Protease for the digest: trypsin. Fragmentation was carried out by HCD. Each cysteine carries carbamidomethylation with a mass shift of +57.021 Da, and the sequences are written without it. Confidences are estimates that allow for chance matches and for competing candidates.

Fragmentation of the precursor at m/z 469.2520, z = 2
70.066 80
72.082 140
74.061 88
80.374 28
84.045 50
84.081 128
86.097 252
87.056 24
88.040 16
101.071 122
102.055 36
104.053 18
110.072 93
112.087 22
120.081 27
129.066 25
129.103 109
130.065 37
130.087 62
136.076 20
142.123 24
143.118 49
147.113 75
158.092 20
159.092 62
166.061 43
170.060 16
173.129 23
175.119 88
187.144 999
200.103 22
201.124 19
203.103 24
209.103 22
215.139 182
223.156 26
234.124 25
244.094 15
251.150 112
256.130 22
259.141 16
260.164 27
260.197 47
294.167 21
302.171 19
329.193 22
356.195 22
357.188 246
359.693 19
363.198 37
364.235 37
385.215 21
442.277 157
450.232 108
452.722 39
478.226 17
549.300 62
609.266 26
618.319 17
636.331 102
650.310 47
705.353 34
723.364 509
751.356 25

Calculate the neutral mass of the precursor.
936.489 Da = 2 × (m/z − 1.00728).

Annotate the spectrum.
175.119: y1, 363.198: y3, 450.232: y4, 549.300: y5, 636.331: y6, 723.364: y7, 215.139: b2, 302.171: b3, 158.092: y1-NH3, 259.141: y2-NH3, 618.319: y6-H2O, 705.353: y7-H2O, 74.061: a1, 187.144: a2, 173.129: int. LS-CO, 201.124: int. LS, 72.082: V immonium, 86.097: L/I immonium, 112.087: R-NH3 immonium

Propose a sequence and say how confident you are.
TLSSVSSTR
Confidence: 0.99

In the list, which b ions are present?
b2 and b3.

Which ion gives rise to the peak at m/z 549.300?
That peak, m/z 549.300, is y5: the last 5 residues (VSSTR), charge 1+.

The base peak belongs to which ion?
The peak at m/z 187.144 comes from a2, that is, the first 2 residues (TL), charge 1+, minus CO.